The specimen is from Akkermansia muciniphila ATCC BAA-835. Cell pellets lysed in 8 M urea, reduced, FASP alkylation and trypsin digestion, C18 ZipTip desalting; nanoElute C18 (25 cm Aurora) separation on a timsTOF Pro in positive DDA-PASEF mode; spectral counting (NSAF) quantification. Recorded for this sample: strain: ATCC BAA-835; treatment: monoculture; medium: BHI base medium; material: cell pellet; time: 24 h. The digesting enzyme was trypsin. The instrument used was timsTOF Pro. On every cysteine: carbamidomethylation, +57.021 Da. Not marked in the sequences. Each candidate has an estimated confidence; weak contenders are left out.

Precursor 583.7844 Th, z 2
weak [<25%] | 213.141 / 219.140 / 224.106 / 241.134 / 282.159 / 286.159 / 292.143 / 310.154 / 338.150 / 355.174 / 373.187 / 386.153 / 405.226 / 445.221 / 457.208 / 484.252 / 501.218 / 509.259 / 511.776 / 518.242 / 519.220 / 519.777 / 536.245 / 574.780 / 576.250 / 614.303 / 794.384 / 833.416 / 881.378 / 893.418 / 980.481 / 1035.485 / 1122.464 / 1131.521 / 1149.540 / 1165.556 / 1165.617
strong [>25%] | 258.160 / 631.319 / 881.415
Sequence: WVSYPEMVR
Assignment confidence: very strong
Mods: none; Molecular formula: C54H79N13O14S; Calculated mass: 1165.5590 Da; Matched intensity: 68%; Cleavages seen: 5 of 8; From protein: Aminotransferase (Amuc_1589, B2ULM2); Position in protein: 125-133; Neutral mass: 1165.554 Da; Termini: one end was not made by the enzyme; Residues whose order the peaks leave open: P5-E6, M7-R9
Peak annotations: [(881.415, "y7"), (631.319, "y5"), (258.160, "a2"), (794.384, "y6"), (980.481, "y8"), (373.187, "b3"), (355.174, "b3-H2O"), (518.242, "b4-H2O"), (457.208, "internal PEMV"), (536.245, "b4"), (574.780, "precursor-H2O(2+)"), (405.226, "y3")]